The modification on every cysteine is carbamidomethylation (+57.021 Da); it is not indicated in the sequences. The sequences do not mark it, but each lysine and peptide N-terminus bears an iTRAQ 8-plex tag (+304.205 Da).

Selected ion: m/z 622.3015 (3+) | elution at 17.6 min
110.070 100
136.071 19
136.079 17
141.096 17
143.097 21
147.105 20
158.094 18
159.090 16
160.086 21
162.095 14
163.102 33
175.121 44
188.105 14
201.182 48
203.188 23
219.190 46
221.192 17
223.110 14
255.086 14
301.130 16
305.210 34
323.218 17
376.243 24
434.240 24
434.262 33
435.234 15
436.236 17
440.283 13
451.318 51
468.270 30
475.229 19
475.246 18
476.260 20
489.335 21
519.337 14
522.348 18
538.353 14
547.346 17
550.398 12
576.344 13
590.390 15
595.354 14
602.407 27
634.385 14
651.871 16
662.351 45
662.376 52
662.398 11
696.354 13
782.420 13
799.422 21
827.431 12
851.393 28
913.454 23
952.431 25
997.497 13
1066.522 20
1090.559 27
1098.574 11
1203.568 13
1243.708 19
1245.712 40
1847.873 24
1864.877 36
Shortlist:
1) ELDHNTNFDWNR: 0.99
Mods: only the fixed ones; Formula: C74[13C]7H117N24[15N]O26; Calculated mass: 1863.8807 Da; Mass error: +1.1 ppm; Explained intensity: 27%; Backbone bonds with an ion: 8 of 11; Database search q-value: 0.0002; Precursor neutral mass: 1863.883 Da; Order not shown by the fragments: N7-D9, W10-N11
What each peak is: 175.121 [y1] | 475.246 [y3] | 851.393 [y6] | 952.431 [y7] | 434.262 [b1] | 547.346 [b2] | 662.376 [b3] | 799.422 [b4] | 158.094 [y1-NH3] | 997.497 [b6-NH3] | 634.385 [a3] | 110.070 [immonium H] | 159.090 [immonium W]

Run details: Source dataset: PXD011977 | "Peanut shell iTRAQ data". The material is from Arachis hypogaea. Enzyme: trypsin. Acquired on TripleTOF 5600.